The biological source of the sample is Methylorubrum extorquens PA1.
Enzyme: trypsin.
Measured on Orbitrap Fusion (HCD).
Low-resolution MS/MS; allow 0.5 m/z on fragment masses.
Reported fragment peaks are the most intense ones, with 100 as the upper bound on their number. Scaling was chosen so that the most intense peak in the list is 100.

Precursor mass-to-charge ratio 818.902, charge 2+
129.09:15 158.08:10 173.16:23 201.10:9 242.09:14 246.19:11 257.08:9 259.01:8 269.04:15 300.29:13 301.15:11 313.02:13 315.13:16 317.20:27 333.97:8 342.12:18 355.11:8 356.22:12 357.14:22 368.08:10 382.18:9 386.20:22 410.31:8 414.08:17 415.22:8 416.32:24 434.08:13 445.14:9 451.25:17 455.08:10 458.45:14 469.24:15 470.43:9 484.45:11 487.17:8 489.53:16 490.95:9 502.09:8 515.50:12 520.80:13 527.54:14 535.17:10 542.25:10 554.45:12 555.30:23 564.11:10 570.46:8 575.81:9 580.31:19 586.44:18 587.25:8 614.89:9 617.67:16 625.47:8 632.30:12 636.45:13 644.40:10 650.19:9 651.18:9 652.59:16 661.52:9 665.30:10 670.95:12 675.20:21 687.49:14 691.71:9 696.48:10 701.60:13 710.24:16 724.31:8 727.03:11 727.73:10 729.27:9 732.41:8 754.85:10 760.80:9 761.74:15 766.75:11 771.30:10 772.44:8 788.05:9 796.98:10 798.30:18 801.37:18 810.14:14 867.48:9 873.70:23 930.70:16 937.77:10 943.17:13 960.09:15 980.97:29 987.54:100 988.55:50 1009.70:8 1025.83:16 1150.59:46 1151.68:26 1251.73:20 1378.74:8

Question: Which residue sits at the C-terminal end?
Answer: Arginine, symbol R.

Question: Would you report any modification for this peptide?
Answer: No.

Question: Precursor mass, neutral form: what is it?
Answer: 1635.789 Da; that is (m/z − 1.00728) times 2.

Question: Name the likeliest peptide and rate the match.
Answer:
#1 SLNATYGGGDGEVVAAR	confident, 99%

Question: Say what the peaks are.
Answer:
987.54,y11
988.55,y11 M+1
1150.59,y12
317.20,y3
1151.68,y12 M+1
416.32,y4
173.16,a2
386.20,b4
1251.73,y13
315.13,b3
469.24,b5-18
810.14,p-18^2+
515.50,y5
632.30,b6-18
246.19,y2
644.40,y6
201.10,b2
575.81,y12^2+
487.17,b5

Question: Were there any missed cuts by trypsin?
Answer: There are none.

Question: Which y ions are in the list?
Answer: y2, y3, y4, y5, y6, y11, y12 and y13.

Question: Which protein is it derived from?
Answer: DUF2865 domain-containing protein (KEC54_27105, A0AAX3WGM4), residues 127 to 143; number of other genes with the same peptide: 2.